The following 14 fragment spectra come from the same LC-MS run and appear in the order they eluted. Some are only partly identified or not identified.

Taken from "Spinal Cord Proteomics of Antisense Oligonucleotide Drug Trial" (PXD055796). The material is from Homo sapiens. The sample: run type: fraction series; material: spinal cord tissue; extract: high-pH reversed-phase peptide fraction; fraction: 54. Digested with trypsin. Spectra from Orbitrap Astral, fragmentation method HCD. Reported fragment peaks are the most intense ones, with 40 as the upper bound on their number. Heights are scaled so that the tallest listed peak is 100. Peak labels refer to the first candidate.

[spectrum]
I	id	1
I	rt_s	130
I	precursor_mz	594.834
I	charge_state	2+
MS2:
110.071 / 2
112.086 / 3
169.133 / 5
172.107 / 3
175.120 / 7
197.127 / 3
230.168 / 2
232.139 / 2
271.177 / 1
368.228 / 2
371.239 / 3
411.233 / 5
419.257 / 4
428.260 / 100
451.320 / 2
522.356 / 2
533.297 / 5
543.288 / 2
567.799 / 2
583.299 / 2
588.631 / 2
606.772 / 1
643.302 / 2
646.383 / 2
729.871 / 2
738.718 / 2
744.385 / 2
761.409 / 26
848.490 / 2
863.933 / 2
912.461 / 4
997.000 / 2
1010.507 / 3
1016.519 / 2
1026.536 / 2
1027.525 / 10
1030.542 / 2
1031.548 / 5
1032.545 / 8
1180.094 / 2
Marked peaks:
y4: 428.260
b4: 761.409
y1: 175.120
y4-NH3: 411.233
int PV-CO: 169.133
b2: 533.297
b1: 419.257
int PV: 197.127
Imm-R-NH3: 112.086
y2: 232.139
b3: 646.383
b4-NH3: 744.385
y5: 543.288
Potential peptides: {"[TMTpro]-NNIDPVGR": "99%"}
Calculated monoisotopic mass: 1187.6583 Da
Explained intensity: 69%
Protein's organism: Homo sapiens

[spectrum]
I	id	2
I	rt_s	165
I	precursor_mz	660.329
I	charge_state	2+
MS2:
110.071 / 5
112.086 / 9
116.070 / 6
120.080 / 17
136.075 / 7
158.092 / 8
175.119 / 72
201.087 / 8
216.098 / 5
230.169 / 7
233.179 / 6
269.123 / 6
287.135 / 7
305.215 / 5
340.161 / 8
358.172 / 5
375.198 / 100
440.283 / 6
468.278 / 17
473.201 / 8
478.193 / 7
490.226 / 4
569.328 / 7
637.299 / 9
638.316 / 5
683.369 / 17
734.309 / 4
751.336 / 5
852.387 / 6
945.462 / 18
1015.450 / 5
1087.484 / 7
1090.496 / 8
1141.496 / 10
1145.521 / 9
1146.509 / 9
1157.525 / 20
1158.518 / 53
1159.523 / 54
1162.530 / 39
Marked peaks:
y3: 375.198
y1: 175.119
b5: 945.462
Imm-F: 120.080
b1: 468.278
b3: 683.369
Imm-R-NH3: 112.086
y5: 637.299
y1-NH3: 158.092
int AE: 201.087
y4-NH3: 473.201
Imm-Y: 136.075
b2: 569.328
y2-NH3: 287.135
int TNFD: 478.193
y7: 852.387
a1: 440.283
whole tag: 305.215
y3-NH3: 358.172
y6: 751.336
int TN: 216.098
y4: 490.226
y6-NH3: 734.309
Potential peptides: {"[TMTpro]-YTNFDAER": "99%"}
Calculated monoisotopic mass: 1318.6478 Da
Explained intensity: 58%

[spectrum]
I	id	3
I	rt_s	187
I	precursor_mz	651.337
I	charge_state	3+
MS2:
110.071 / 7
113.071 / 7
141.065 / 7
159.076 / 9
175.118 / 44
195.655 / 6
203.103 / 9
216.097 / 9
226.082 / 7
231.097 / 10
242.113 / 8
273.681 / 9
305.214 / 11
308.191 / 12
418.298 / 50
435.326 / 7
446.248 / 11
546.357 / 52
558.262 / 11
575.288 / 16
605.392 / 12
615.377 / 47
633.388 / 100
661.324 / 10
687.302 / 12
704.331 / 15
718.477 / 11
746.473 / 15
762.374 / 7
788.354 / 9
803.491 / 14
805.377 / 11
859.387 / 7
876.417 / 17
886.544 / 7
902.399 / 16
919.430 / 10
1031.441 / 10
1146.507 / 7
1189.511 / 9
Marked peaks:
b3: 633.388
b2: 546.357
b1: 418.298
b3-H2O: 615.377
y1: 175.118
y4: 575.288
y7-NH3: 902.399
b4: 746.473
y5: 704.331
b5: 803.491
y5-NH3: 687.302
a3: 605.392
y4-NH3: 558.262
a4: 718.477
y6: 805.377
y3: 446.248
whole tag: 305.214
int TE: 231.097
y8-NH3: 1031.441
y7: 919.430
int QS: 216.097
y6-NH3: 788.354
int TE-CO: 203.103
y10-NH3: 1189.511
int GT: 159.076
int GT-H2O: 141.065
Potential peptides: {"[TMTpro]-LQSIGTENTEENR[Deamidated]R": "65%", "[TMTpro]-LQSIGTENTEENRR[Deamidated]": "20%"}
Protein's organism: Homo sapiens

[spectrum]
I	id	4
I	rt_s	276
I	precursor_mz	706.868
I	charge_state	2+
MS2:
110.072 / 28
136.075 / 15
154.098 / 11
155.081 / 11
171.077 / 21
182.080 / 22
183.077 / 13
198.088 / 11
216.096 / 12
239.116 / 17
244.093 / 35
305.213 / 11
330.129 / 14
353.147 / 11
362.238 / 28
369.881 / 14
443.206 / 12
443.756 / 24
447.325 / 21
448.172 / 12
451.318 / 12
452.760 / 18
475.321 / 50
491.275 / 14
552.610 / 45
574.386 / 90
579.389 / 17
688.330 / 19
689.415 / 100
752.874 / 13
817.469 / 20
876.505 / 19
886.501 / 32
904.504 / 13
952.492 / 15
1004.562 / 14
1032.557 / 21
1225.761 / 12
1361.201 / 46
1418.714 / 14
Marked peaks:
b4: 689.415
b3: 574.386
b2: 475.321
int DQ: 244.093
b6-H2O: 886.501
b1: 362.238
y1: 182.080
a2: 447.325
b7: 1032.557
b5: 817.469
a6: 876.505
Imm-Y: 136.075
a7: 1004.562
b6: 904.504
int QS: 216.096
whole tag: 305.213
int QS-H2O: 198.088
Potential peptides: {"[TMTpro]-GIVDQSQQAY": "99%"}
Calculated monoisotopic mass: 1411.7268 Da
Explained intensity: 56%
Protein's organism: Homo sapiens

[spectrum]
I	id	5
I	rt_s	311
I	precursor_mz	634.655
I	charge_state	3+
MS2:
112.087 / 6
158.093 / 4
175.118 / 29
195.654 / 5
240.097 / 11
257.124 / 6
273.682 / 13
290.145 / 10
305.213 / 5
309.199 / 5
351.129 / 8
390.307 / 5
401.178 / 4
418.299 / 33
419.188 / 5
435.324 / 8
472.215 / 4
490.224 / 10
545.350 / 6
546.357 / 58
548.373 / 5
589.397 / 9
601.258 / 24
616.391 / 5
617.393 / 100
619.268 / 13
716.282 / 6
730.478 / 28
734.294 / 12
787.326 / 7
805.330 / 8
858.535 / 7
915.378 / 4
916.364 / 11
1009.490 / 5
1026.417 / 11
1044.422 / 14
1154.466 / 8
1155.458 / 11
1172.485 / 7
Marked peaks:
b3: 617.393
b2: 546.357
b1: 418.299
y1: 175.118
b4: 730.478
y5-H2O: 601.258
y9: 1044.422
y5: 619.268
y6: 734.294
y9-H2O: 1026.417
int QQ[Ammonia-loss]: 240.097
y10-NH3: 1155.458
y8-NH3: 916.364
y4: 490.224
y2: 290.145
a3: 589.397
y7: 805.330
y10-H2O: 1154.466
y7-H2O: 787.326
b5: 858.535
y10: 1172.485
y6-H2O: 716.282
Imm-R-NH3: 112.087
y3: 419.188
whole tag: 305.213
a1: 390.307
y3-H2O: 401.178
y4-H2O: 472.215
y8-H2O: 915.378
y1-NH3: 158.093
Potential peptides: {"[TMTpro]-IQALQQ[Ammonia-loss]QADEAEDR": "45%", "[TMTpro]-IQALQQQ[Ammonia-loss]ADEAEDR": "30%"}

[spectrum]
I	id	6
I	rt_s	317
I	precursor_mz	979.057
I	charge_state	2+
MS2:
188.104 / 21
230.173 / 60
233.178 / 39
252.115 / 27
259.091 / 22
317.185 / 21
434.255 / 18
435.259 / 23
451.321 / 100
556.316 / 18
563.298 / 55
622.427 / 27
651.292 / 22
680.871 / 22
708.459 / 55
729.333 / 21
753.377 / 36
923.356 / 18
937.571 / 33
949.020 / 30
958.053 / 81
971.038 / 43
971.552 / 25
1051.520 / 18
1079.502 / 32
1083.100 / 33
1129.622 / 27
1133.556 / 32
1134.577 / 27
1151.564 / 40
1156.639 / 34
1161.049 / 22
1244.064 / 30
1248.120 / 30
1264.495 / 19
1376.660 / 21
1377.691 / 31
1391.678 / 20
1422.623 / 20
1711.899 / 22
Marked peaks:
y1: 451.321
b2: 563.298
y4: 708.459
b1: 434.255
Potential peptides: {"[TMTpro]-EEVTTREVSGIK[TMTpro] with an M+1 precursor": "55%"}

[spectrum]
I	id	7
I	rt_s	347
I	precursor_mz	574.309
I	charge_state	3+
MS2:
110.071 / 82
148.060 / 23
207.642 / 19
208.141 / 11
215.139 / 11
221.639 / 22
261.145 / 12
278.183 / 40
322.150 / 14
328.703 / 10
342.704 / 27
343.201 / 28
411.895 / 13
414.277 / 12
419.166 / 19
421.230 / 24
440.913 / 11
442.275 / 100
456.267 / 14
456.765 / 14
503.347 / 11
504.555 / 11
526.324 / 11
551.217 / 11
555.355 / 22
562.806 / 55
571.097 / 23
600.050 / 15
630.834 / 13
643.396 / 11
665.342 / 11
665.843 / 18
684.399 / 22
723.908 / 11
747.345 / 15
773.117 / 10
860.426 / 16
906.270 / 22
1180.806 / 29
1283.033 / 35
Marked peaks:
b1: 442.275
Imm-H: 110.071
b2++: 278.183
b3++: 342.704
y1: 148.060
b1++: 221.639
b2: 555.355
b3: 684.399
b9-NH3++: 665.843
b5++ isotope: 456.765
b5++: 456.267
b8++: 630.834
y2: 261.145
a1: 414.277
b9-H2O++: 665.342
Potential peptides: {"[TMTpro]-HLEINPDHSIIE": "99%"}
Calculated monoisotopic mass: 1719.9116 Da
Explained intensity: 49%
Protein's organism: Homo sapiens

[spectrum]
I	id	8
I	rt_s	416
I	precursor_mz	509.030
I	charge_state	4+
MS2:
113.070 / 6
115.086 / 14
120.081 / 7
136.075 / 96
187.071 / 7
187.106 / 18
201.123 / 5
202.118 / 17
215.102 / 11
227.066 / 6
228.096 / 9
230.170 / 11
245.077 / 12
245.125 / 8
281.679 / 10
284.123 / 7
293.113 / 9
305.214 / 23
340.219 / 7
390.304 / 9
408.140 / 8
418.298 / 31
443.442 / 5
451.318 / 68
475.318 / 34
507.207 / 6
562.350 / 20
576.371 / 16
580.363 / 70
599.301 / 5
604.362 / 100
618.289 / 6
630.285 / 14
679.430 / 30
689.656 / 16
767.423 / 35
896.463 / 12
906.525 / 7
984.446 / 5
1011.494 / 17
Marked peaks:
b3: 604.362
Imm-Y: 136.075
y2: 580.363
y1: 451.318
b4: 767.423
b2: 475.318
b1: 418.298
y3: 679.430
whole tag: 305.214
y2-H2O: 562.350
int VS: 187.106
b6: 1011.494
a3: 576.371
b5: 896.463
int ED: 245.077
int DV: 215.102
y2-H2O++: 281.679
int EY: 293.113
a1: 390.304
int YED: 408.140
int GE: 187.071
y3++: 340.219
int ED-H2O: 227.066
int YEDV: 507.207
Potential peptides: {"[TMTpro]-LGEYEDVSRVEK[TMTpro] with an M+1 precursor": "90%"}
Calculated monoisotopic mass: 2031.1134 Da
Explained intensity: 82%
Protein's organism: Homo sapiens

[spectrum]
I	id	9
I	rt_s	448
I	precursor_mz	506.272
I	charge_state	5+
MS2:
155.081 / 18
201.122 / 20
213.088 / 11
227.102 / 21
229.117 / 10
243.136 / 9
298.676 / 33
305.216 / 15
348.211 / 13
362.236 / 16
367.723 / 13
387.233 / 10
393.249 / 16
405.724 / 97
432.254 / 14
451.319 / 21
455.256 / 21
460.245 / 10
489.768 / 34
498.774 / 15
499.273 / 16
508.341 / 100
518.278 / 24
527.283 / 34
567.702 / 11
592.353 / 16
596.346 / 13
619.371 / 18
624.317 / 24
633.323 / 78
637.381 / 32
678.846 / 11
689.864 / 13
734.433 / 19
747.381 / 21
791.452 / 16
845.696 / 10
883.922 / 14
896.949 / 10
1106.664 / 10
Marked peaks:
y2: 508.341
b5++: 405.724
b10++: 633.323
b7-H2O++: 489.768
b8++: 527.283
b3++: 298.676
y3: 637.381
b8-H2O++: 518.278
b10-H2O++: 624.317
b12++: 747.381
y1: 451.319
b6++: 455.256
int PE: 227.102
int DI-CO: 201.122
y4: 734.433
y3-H2O: 619.371
int GP: 155.081
b7++ isotope: 499.273
y5: 791.452
b1: 362.236
b7++: 498.774
y4++: 367.723
b3: 596.346
b4++: 348.211
b11++: 689.864
int PD: 213.088
b15++: 896.949
int DI: 229.117
Potential peptides: {"[TMTpro]-GPHVDVSGPDIDIEGPEGK[TMTpro] with an M+1 precursor": "99%"}
Calculated monoisotopic mass: 2525.3259 Da
Explained intensity: 84%
Protein's organism: Homo sapiens

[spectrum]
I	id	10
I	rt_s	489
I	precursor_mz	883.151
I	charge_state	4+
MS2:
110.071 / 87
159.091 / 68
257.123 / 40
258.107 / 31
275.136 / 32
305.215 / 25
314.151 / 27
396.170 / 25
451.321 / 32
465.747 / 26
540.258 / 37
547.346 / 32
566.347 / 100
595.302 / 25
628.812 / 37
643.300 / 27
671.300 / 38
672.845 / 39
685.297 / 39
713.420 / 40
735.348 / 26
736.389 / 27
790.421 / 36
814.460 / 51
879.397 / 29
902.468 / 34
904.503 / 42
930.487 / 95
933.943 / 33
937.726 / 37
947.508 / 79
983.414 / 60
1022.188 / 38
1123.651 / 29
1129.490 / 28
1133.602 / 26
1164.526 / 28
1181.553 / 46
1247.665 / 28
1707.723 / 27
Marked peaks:
y2: 566.347
Imm-H: 110.071
Imm-W: 159.091
y4: 814.460
y3: 713.420
b6: 671.300
b5: 540.258
y1: 451.321
b19++: 1129.490
b3-H2O: 314.151
whole tag: 305.215
Potential peptides: {"MTVAHMWFDNQIHEADTTEDQSGATFDK[TMTpro]": "90%"}
Calculated monoisotopic mass: 3528.5887 Da
Explained intensity: 33%
Protein's organism: Homo sapiens

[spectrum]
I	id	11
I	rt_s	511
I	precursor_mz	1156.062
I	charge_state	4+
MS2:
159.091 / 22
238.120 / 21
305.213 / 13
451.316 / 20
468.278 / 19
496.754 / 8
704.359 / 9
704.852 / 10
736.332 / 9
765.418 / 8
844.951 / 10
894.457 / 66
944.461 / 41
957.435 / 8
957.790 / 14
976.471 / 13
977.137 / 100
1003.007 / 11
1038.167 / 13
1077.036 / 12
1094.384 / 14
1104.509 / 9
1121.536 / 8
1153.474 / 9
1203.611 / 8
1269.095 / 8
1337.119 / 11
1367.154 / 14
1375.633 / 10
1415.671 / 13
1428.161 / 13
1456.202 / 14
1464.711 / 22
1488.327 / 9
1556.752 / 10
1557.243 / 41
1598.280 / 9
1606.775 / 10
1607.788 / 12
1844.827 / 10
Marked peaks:
b5: 894.457
Imm-W: 159.091
y1: 451.316
b1: 468.278
y19++: 1367.154
y21+++: 976.471
whole tag: 305.213
y20++: 1415.671
y24++: 1606.775
y24-NH3++: 1598.280
b4: 765.418
y7-H2O: 1121.536
y17++: 1269.095
y6-H2O++: 496.754
Potential peptides: {"[TMTpro]-YPAEEPASAWTPSPPPVTTSSSK[TMTpro]DEEEEEEEGDK[TMTpro] with an M+3 precursor": "90%"}
Calculated monoisotopic mass: 4617.2228 Da
Explained intensity: 34%
Protein's organism: Homo sapiens

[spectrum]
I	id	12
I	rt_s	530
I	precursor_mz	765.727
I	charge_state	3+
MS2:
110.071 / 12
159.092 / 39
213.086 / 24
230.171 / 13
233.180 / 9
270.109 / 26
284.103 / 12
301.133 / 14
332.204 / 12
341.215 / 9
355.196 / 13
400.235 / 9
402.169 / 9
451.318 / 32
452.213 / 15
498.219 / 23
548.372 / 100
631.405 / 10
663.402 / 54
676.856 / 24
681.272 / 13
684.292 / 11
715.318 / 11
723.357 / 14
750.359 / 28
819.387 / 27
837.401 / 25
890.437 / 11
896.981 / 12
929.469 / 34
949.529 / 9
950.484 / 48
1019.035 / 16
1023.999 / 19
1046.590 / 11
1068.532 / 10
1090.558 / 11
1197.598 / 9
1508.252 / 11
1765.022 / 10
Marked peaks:
y2: 548.372
y3: 663.402
b7: 950.484
Imm-W: 159.092
y1: 451.318
b5: 750.359
b6-H2O: 819.387
int PDG: 270.109
b6: 837.401
int PD: 213.086
int PDGID: 498.219
y3++: 332.204
Potential peptides: {"[TMTpro]-GESDGSIWNPDGIDPK[TMTpro]": "90%"}
Calculated monoisotopic mass: 2294.1676 Da
Explained intensity: 55%

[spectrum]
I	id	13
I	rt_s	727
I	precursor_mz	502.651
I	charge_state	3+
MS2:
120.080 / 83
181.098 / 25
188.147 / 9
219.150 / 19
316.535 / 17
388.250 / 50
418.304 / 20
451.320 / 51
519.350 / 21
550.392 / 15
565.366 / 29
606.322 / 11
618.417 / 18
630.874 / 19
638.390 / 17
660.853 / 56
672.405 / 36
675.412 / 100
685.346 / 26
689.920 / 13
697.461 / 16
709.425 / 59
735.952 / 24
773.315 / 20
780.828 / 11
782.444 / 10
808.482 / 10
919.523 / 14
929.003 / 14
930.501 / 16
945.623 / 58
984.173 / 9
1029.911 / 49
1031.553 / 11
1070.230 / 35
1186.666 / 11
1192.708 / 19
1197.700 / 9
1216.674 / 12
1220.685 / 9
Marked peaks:
Imm-F: 120.080
b4: 709.425
y1: 451.320
b2: 565.366
b1: 418.304
y3: 697.461
y2: 550.392
b5: 808.482
Potential peptides: {"[TMTpro]-IFSGVFVK[TMTpro] with an M+1 precursor": "99%"}
Calculated monoisotopic mass: 1503.9310 Da
Explained intensity: 27%
Protein's organism: Homo sapiens

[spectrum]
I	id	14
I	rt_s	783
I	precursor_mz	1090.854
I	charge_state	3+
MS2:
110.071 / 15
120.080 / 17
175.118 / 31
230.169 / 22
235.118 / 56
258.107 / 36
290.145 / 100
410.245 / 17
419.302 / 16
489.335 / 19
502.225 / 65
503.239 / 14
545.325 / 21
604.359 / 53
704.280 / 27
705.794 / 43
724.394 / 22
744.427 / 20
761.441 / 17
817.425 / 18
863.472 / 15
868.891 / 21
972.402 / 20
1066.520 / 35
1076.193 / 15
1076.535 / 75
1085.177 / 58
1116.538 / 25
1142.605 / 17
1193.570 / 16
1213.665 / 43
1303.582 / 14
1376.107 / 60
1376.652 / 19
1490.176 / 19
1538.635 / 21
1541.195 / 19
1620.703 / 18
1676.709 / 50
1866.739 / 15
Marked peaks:
y2: 290.145
y4: 502.225
b3: 604.359
y14: 1676.709
b8-NH3: 1213.665
y1: 175.118
y6: 704.280
y9: 1116.538
b10-NH3++: 724.394
b2: 489.335
b12-NH3++: 817.425
Imm-H: 110.071
Potential peptides: {"[TMTpro]-ALDRLQ[Deamidated]EVPHEGPMC[Carbamidomethyl]DLLWSDPDDR with an M+1 precursor": "80%"}